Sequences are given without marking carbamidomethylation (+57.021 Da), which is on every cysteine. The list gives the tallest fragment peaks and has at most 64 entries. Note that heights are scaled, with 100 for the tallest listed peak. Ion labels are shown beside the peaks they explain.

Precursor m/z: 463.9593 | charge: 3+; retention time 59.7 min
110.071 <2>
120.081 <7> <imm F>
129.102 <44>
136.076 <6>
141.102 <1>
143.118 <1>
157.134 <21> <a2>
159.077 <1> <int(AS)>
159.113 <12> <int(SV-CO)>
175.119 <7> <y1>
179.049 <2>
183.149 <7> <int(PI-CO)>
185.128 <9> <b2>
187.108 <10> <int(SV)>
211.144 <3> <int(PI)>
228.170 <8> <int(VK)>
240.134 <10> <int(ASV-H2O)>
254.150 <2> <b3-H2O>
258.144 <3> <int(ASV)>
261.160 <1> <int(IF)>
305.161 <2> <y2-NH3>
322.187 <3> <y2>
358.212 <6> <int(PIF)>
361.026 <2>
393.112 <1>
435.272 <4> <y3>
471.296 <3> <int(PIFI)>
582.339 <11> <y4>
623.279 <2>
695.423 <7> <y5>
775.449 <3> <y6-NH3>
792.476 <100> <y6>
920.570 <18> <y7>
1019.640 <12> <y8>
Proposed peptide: LASVVKPIFIFR 99%
Elemental formula: C69H112N16O14; Intensity explained: 81%; Cleavages seen: 9 of 11; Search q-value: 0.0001; Observed mass: 1388.856 Da; Residues whose order the peaks leave open: L1-A2, S3-V4

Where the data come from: Organism of origin: Schistosoma mansoni. Conditions of this sample: material: esophageal fragment; time: adult, 45 days after mouse infection. Enzyme: trypsin.